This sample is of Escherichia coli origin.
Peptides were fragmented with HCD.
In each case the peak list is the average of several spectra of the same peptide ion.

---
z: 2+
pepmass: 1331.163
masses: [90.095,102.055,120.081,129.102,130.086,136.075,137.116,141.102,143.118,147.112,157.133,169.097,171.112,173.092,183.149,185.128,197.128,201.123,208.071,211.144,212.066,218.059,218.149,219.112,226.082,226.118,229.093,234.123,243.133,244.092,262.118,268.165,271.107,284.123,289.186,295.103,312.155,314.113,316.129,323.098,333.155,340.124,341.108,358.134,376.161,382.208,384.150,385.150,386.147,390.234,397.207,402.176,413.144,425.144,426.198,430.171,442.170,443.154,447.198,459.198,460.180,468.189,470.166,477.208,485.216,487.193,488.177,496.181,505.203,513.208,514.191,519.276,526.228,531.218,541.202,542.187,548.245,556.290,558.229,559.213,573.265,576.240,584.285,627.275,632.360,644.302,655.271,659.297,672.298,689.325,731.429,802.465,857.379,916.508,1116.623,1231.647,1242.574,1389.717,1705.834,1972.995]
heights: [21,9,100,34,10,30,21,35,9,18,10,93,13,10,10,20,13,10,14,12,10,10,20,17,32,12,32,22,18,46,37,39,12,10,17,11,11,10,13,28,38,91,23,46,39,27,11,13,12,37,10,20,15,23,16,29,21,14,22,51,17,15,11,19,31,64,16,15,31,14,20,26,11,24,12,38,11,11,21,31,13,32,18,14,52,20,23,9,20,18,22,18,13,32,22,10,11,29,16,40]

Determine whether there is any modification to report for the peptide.
No modification to report.

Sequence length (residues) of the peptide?
Length: 26 residues.

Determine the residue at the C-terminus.
It is lysine (K).

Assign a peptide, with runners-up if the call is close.
ENNFALPAVNCVGTDSINAVLETAAK, very strong, 99%

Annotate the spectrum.
F immonium at 120.08, int(PA) at 169.10, b3-H2O at 340.12, b4-H2O at 487.19, y6 at 632.36, b2 at 244.09, b3 at 358.13, y20 at 1973.00, int(PAV) at 268.17, int(NNF) at 376.16, int(NFA) at 333.16, y4 at 390.23, int(NF) at 262.12, int(PA-CO) at 141.10, y1-H2O at 129.10, b5 at 576.24, int(NN) at 229.09, b2-H2O at 226.08, y9 at 916.51, b4 at 505.20, b5-NH3 at 559.21, int(PAVNC) at 485.22, y14 at 1389.72, int(PAVN) at 382.21, y5 at 519.28, b3-NH3 at 341.11, int(NNFA) at 447.20, y11 at 1116.62, int(NF-CO) at 234.12, y7 at 731.43, b5-H2O at 558.23, int(AL) at 185.13, b6-NH3 at 672.30, y2 at 218.15, a4 at 477.21, y8 at 802.47, int(LE) at 243.13, int(PAVNCV) at 584.29, b6 at 689.33, y1 at 147.11, y3 at 289.19, int(FA) at 219.11, b4-NH3 at 488.18, y17 at 1705.83, int(AV) at 171.11, int(LP) at 211.14, a5 at 548.25, int(NC) at 218.06, int(TA) at 173.09, int(AL-CO) at 157.13, y2-NH3 at 201.12, int(LP-CO) at 183.15, y12 at 1231.65, y1-NH3 at 130.09, int(AV-CO) at 143.12, a1 at 102.06

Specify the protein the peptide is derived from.
Fructose-bisphosphate aldolase class 2 (fbaA, P0AB71), residues 27 to 52.

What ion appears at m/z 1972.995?
The peak at m/z 1972.995 is the ion y20, which here means the last 20 residues (PAVNCVGTDSINAVLETAAK), charge 1+.

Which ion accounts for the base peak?
The ion F immonium gives the peak at m/z 120.081; it corresponds to the immonium ion of phenylalanine.

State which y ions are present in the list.
y1, y2, y3, y4, y5, y6, y7, y8, y9, y11, y12, y14, y17 and y20.